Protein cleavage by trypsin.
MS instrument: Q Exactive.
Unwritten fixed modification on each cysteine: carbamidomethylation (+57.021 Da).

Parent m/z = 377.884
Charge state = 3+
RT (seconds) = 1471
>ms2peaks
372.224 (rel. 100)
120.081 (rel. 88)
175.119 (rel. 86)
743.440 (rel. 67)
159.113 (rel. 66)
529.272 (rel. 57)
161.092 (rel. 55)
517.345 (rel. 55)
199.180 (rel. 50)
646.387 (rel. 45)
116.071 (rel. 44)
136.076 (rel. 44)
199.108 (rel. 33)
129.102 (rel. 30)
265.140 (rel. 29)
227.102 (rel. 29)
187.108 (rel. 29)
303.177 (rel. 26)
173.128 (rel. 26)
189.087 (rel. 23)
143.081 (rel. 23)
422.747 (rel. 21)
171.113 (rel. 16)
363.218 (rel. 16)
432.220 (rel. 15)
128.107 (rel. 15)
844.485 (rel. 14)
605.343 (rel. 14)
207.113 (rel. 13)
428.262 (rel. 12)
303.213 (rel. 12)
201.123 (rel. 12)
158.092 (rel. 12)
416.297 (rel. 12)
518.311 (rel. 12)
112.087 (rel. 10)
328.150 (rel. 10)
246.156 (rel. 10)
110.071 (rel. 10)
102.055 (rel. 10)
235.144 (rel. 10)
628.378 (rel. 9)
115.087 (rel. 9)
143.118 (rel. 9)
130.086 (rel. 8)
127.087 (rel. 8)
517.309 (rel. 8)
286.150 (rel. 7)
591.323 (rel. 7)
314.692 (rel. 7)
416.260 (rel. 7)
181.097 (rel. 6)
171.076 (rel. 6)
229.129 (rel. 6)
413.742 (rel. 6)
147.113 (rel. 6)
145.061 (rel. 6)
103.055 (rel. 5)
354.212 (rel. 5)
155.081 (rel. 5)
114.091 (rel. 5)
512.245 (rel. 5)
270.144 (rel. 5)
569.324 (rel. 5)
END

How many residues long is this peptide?
The peptide has 10 residues.

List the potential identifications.
TSVTPETLKR
Assignment confidence: high, 99%

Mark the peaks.
372.22 -> y6++ | 175.12 -> y1 | 743.44 -> y6 | 161.09 -> a2 | 517.35 -> y4 | 646.39 -> y5 | 189.09 -> b2 | 422.75 -> y7++ | 363.22 -> y6-H2O++ | 844.49 -> y7 | 303.21 -> y2 | 158.09 -> y1-NH3 | 416.30 -> y3 | 112.09 -> imm. R-NH3 | 328.15 -> internal-TPE | 102.06 -> imm. E | 628.38 -> y5-H2O | 314.69 -> y5-H2O++ | 171.08 -> b2-H2O | 413.74 -> y7-H2O++ | 270.14 -> b3-H2O | 569.32 -> internal-PETLK

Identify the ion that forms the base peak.
m/z 372.224 is y6++: the last 6 residues (PETLKR), charge 2+.

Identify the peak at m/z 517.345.
At m/z 517.345: y4, corresponding to the last 4 residues (TLKR), charge 1+.

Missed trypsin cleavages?
It contains 1, located after K9.